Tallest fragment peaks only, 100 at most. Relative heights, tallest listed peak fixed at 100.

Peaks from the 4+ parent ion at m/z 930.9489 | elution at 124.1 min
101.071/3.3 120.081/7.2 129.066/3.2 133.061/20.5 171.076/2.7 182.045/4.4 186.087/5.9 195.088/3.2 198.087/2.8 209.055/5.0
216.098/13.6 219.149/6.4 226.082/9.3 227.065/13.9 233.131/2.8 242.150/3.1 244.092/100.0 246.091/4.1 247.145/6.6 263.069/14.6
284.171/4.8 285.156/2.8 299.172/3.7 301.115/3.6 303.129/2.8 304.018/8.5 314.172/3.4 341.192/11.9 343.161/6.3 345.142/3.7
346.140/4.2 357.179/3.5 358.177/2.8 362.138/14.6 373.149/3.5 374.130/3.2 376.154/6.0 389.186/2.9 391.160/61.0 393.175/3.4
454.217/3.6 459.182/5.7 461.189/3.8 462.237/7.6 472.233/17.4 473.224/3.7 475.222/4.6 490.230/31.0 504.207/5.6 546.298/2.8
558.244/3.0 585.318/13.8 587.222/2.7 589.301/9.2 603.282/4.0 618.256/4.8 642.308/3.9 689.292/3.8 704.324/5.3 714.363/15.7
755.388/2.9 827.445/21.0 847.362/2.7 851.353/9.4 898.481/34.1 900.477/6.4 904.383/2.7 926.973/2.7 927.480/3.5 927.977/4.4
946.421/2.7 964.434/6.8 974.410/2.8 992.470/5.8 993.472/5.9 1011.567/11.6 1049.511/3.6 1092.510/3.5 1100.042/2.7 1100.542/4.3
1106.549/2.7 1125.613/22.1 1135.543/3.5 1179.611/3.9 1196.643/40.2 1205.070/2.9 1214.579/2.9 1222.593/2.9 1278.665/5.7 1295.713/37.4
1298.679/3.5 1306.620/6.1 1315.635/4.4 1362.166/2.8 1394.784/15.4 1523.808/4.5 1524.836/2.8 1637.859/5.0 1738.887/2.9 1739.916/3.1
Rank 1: DQFVVDM[+15.9949]IQGGAGTSTNMNTNEVVANLALEIMGHK
How sure: confident, 99%
PTMs: oxidation on M7; Monoisotopic mass: 3719.7593 Da; Error: +1.9 ppm; Matched intensity: 81%; Bond coverage: 27 of 34; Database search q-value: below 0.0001; Protein: Aspartate ammonia-lyase (aspA, A0AAI8QH55); Position in protein: 88-122; Protein's organism: Helicobacter cinaedi; Observed mass: 3719.766 Da; Residues the ladder does not order: D1-Q2, G10-A12, G13-S15, N17-M18, H34-K35
Explained peaks: 101.07 is immonium Q, 120.08 is immonium F, 129.07 is internal GA, 186.09 is internal QG, 195.09 is internal GH, 216.10 is a2, 219.15 is internal FV-CO, 226.08 is b2-H2O, 227.07 is b2-NH3, 242.15 is internal IQ, 244.09 is b2, 246.09 is internal NM, 247.15 is internal FV, 263.07 is internal DM[+15.9949], 284.17 is y2, 285.16 is internal VAN, 299.17 is internal IQG, 303.13 is internal STN, 314.17 is internal VVD, 341.19 is y3, 343.16 is internal NEV, 345.14 is internal TNE, 362.14 is internal VDM[+15.9949], 373.15 is b3-H2O, 374.13 is b3-NH3, 376.15 is internal DM[+15.9949]I, 389.19 is internal M[+15.9949]IQ, 391.16 is b3, 459.18 is internal NTNE, 462.24 is a4, 472.23 is y4, 475.22 is internal VDM[+15.9949]I, 490.23 is b4, 585.32 is y5, 589.30 is b5, 704.32 is b6, 714.36 is y6, 827.45 is y7, 851.35 is b7, 898.48 is y8, 926.97 is y17++, 927.48 is y17++ iso1, 927.98 is y17++ iso2, 946.42 is b8-H2O, 964.43 is b8, 1011.57 is y9, 1049.51 is y19++, 1092.51 is b9, 1100.04 is y20++, 1100.54 is y20++ iso1, 1125.61 is y10, 1179.61 is y11-NH3, 1196.64 is y11, 1222.59 is y23++, 1278.67 is y12-NH3, 1295.71 is y12, 1306.62 is y26-NH3++, 1394.78 is y13, 1523.81 is y14, 1637.86 is y15, 1738.89 is y16

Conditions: Species of origin: Helicobacter cinaedi CCUG 18818 = ATCC BAA-847. Digestion of the proteins employed trypsin. The mass spectrometer was Q Exactive HF.